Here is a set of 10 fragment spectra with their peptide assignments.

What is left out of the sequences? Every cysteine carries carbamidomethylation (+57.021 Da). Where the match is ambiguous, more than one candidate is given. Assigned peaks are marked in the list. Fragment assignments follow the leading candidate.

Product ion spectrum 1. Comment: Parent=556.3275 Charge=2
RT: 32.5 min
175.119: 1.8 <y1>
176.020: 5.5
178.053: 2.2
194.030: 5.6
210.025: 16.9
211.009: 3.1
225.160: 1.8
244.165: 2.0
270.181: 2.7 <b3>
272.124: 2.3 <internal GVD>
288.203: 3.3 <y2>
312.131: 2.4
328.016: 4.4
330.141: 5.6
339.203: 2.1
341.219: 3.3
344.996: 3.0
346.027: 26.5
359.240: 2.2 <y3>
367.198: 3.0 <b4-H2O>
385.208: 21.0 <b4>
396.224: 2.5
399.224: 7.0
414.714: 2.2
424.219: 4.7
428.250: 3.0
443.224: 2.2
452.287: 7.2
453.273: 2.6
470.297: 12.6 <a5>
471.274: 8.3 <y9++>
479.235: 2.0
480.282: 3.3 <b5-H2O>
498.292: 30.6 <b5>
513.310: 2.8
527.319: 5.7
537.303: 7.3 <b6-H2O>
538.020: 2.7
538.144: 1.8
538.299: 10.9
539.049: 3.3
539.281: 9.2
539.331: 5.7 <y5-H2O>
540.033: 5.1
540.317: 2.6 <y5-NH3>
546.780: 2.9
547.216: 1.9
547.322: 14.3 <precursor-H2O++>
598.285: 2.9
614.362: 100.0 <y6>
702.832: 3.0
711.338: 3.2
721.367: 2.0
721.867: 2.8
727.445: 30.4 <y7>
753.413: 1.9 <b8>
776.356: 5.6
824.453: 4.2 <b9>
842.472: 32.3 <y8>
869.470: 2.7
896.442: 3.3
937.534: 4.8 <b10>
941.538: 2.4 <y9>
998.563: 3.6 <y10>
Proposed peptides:
- LGVDLGPTAIR (confidence 0.99)

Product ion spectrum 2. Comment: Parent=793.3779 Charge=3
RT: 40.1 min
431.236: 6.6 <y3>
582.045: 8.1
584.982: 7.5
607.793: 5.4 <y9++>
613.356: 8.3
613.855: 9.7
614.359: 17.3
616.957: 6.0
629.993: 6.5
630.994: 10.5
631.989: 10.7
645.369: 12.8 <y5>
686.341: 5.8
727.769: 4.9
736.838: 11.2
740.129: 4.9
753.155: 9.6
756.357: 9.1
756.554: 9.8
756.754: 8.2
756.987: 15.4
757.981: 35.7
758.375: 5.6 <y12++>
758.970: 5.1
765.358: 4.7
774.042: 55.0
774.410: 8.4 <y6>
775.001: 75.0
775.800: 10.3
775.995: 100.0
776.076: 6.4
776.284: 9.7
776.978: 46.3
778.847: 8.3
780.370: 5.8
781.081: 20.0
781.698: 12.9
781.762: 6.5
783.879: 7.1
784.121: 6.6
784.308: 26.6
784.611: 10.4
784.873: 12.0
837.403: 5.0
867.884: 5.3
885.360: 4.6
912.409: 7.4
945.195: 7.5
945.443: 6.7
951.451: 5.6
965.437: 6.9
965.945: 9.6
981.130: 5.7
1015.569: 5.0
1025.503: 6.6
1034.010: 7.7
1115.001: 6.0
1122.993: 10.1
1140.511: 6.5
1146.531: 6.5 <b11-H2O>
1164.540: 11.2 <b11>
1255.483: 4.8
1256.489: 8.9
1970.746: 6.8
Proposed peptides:
- ADGEIFTETTVYNYETLQQR (confidence 0.90)

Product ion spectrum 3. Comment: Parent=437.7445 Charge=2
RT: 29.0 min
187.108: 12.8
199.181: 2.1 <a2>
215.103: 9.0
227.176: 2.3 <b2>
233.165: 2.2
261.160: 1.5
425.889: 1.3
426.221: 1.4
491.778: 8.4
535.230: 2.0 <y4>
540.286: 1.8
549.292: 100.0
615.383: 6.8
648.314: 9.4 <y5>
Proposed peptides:
- LLLDMNR (confidence 0.90)

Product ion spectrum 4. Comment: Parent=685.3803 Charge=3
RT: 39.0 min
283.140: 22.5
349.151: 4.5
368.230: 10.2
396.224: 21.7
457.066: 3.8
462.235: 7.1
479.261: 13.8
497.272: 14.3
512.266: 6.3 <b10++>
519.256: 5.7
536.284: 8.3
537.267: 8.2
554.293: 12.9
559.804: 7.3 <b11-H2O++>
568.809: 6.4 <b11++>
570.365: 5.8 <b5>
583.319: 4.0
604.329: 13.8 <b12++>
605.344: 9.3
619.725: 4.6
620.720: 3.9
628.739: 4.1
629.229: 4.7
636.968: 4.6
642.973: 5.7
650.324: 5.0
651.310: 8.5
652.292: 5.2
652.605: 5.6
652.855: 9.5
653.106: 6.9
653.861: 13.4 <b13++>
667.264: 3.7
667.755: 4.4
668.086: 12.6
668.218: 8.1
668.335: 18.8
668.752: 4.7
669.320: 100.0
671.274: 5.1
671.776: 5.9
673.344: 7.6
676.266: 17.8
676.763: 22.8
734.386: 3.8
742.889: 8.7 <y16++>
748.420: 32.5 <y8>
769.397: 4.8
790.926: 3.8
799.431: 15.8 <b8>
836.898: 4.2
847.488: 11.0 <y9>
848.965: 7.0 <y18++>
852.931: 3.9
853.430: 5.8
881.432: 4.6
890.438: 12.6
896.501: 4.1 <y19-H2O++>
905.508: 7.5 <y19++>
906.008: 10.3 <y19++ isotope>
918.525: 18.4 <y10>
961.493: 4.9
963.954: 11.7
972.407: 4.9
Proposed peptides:
- FPLVLGGDHSIAVGSVSAISK (confidence 0.90)

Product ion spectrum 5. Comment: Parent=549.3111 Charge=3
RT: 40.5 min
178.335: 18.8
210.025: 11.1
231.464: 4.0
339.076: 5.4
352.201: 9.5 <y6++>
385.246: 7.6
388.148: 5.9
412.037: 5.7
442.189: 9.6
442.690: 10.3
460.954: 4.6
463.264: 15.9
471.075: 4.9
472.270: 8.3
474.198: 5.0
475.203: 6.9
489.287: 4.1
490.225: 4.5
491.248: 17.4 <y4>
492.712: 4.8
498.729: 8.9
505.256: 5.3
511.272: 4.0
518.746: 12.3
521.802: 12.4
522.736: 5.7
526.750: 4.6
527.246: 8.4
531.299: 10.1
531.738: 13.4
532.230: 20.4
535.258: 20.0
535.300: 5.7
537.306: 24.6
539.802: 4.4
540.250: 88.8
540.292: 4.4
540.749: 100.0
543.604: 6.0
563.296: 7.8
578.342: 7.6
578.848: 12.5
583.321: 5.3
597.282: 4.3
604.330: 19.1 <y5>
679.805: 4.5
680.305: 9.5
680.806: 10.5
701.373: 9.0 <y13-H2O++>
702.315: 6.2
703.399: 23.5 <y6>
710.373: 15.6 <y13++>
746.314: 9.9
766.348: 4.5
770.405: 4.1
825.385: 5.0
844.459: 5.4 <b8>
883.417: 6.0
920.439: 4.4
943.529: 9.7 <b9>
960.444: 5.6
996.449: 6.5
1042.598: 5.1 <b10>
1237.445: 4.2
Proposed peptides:
- LILGQMSTVVLDTQK (confidence 0.90)

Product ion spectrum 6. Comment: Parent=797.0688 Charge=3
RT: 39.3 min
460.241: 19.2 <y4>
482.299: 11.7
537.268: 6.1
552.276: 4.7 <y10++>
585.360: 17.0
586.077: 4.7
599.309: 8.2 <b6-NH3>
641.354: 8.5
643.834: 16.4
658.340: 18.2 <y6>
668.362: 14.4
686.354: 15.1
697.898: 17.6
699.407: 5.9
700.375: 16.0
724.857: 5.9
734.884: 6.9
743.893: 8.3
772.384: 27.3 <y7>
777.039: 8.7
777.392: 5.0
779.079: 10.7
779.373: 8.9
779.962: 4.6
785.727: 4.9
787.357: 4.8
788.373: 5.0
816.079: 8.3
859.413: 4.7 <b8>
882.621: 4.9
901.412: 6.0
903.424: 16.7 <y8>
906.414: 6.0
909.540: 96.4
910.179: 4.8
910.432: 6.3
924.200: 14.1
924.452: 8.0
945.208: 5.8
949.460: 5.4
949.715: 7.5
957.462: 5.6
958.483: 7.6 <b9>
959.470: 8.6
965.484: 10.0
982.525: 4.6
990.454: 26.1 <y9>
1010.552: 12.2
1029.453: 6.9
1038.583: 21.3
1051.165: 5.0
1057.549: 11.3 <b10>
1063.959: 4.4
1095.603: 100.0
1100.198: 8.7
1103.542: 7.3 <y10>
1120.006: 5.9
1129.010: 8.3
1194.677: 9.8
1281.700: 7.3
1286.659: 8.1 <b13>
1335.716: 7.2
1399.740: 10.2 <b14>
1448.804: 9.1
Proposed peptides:
- VQSSTLNEVVTGAISMNPTPTDK (confidence 0.90)

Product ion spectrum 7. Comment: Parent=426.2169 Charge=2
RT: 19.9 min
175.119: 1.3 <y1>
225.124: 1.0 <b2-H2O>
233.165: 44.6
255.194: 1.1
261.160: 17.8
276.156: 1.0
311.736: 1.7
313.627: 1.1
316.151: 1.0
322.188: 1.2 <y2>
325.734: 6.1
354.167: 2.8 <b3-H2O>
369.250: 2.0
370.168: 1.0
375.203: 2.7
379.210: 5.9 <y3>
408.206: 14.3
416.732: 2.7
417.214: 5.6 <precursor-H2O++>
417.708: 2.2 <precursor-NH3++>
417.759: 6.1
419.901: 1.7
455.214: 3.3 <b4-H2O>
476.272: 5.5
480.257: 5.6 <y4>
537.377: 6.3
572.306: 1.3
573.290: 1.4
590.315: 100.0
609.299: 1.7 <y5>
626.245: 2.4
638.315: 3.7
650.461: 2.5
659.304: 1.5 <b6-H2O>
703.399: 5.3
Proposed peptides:
- ELETGFR (confidence 0.90)

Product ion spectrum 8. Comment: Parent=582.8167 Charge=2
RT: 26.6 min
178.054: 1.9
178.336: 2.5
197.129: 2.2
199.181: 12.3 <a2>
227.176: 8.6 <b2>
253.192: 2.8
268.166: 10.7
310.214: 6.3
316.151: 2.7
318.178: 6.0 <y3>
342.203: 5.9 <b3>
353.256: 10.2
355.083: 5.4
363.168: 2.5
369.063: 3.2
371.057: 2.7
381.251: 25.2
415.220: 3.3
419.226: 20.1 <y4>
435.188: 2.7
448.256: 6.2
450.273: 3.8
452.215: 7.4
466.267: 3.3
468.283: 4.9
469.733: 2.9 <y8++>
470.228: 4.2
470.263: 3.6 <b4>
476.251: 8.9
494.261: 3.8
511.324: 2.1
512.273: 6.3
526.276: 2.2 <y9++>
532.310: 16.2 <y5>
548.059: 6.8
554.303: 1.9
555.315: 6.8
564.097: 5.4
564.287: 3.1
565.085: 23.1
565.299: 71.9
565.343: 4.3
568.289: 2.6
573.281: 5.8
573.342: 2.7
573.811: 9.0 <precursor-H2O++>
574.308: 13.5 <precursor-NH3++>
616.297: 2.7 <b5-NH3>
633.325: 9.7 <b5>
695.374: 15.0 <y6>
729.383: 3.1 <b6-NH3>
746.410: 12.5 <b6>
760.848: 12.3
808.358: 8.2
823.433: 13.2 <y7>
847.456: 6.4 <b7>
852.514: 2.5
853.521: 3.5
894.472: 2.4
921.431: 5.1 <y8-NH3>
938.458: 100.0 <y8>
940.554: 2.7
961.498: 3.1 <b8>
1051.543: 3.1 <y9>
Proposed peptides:
- LIDQYLTNGK (confidence 0.99)

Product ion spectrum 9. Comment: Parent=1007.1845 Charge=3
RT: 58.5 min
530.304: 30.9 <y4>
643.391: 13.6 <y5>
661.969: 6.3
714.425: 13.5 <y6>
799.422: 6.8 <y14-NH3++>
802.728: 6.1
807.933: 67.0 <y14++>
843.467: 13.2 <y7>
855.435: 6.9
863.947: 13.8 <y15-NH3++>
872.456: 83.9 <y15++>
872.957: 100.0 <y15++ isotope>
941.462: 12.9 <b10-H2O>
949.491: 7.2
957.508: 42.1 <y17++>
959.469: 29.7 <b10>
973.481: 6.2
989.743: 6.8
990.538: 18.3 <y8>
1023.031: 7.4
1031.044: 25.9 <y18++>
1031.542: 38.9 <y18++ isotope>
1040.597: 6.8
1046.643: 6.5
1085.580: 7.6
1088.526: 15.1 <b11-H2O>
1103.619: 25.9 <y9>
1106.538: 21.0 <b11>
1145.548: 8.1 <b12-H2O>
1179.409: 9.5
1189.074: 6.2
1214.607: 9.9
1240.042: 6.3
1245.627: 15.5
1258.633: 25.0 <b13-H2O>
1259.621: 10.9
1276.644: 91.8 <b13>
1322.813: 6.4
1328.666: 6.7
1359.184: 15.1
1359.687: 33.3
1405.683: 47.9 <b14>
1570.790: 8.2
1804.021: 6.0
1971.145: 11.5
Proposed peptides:
- SGSIELSDAVFGIEPNNSVLFEAINLQR (confidence 0.90)

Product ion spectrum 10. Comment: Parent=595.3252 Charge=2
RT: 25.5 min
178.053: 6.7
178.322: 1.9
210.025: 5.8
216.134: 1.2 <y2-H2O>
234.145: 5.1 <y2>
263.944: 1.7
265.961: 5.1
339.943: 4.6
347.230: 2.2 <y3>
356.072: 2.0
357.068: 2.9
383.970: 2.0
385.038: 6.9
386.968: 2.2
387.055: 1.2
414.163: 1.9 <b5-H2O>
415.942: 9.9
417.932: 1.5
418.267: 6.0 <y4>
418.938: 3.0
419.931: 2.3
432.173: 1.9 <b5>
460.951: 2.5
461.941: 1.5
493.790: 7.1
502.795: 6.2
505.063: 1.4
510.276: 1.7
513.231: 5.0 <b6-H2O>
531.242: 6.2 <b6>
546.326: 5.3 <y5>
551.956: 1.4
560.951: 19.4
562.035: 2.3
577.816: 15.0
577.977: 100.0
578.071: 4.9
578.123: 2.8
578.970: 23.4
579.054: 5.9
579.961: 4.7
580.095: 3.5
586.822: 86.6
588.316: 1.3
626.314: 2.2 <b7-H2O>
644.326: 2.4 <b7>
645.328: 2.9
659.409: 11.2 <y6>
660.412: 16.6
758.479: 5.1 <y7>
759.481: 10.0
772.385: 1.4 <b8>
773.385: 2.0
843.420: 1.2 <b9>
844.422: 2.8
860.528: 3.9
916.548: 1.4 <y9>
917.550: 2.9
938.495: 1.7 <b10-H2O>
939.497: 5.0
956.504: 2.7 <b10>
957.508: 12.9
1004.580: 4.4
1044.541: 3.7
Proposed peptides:
- ADSGTVIQAISK (confidence 0.99)

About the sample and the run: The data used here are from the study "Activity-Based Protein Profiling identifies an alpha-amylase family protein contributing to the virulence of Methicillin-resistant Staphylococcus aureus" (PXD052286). The sample originates from Staphylococcus aureus. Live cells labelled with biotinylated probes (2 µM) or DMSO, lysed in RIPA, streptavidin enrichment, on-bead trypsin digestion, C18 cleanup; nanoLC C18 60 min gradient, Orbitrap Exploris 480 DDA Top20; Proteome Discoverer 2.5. Peptides were generated by digestion with trypsin. Fragmentation method: CID.